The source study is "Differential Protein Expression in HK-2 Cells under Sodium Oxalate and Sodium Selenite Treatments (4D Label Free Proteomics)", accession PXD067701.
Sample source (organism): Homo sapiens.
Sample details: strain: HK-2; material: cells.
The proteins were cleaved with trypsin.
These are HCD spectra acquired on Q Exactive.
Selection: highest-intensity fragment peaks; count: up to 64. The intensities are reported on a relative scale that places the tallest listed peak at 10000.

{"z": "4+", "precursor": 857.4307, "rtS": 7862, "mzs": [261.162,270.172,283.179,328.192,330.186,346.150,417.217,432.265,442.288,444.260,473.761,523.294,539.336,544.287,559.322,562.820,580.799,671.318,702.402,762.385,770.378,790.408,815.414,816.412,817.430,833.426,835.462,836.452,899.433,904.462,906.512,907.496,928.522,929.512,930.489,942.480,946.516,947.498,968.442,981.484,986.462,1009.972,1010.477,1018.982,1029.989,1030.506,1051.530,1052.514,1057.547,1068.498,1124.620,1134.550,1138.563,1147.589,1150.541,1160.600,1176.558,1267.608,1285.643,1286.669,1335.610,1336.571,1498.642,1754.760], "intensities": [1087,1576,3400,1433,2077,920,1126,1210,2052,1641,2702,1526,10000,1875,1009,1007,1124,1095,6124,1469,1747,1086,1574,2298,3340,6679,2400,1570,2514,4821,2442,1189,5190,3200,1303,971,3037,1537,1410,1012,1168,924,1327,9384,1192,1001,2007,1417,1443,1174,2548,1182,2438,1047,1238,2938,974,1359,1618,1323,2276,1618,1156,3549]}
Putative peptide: FLK(carb)SGDAAIVDMVPGKPMC(cam)VESFSDYPPLGR [weak] / (carb)-FLKSGDAAIVDMVPGKPMC(cam)VESFSDYPPLGR [very weak]
The doubt is over which residue is modified.
Labelled peaks (top candidate): y4 = 442.29, y5 = 539.34, y5 2+ = 270.17, y6 = 702.40, y7 = 817.43, y8 = 904.46, y9 = 1051.53, y10 = 1138.56, y11 = 1267.61, y18 2+ = 1018.98, b2 = 261.16, b3 = 432.27, b7 = 762.39, b8 = 833.43, b8 2+ = 417.22, b9 = 946.52, b9 2+ = 473.76, b10 2+ = 523.29, b11 = 1160.60, b11 2+ = 580.80, y18-H2O 2+ = 1009.97, y18-NH3 2+ = 1010.48, b8-H2O = 815.41, b18-NH3 2+ = 942.48, PGK internal = 283.18, IVD internal = 328.19